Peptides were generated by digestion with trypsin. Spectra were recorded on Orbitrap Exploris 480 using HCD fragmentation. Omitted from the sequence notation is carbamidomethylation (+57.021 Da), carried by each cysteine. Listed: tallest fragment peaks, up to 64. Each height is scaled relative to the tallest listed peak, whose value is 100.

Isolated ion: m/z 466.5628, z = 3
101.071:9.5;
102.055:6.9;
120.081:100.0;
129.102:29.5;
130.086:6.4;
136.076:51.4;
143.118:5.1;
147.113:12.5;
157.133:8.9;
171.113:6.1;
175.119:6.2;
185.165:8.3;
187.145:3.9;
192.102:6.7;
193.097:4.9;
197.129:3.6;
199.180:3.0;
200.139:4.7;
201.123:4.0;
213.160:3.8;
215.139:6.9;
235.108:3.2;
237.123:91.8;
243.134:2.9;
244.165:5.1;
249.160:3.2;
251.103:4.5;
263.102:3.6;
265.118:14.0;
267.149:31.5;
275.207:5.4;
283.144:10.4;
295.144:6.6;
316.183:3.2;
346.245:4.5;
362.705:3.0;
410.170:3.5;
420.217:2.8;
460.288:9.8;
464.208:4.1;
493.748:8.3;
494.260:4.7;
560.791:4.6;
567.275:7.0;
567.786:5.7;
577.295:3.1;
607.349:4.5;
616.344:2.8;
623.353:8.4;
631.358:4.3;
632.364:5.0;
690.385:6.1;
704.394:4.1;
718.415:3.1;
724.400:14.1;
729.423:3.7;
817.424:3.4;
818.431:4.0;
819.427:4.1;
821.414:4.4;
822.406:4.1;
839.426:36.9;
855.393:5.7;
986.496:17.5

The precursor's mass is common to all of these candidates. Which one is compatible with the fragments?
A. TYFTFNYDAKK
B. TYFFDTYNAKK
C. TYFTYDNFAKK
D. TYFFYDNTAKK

TYFFDTYNAKK, candidate B.

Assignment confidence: 0.99
Marked peaks:
ion	m/z
imm F	120.081
y1-18	129.102
y1-17	130.086
imm Y	136.076
y1	147.113
AK internal	200.139
FD-28 internal	235.108
a2	237.123
FD internal	263.102
b2	265.118
FF-28 internal	267.149
y2	275.207
FF internal	295.144
y3	346.245
y6(2+)	362.705
FFD internal	410.170
y7(2+)	420.217
y4	460.288
y8(2+)	493.748
y5	623.353
y6	724.400
y7-18	821.414
y7-17	822.406
y7	839.426
y8	986.496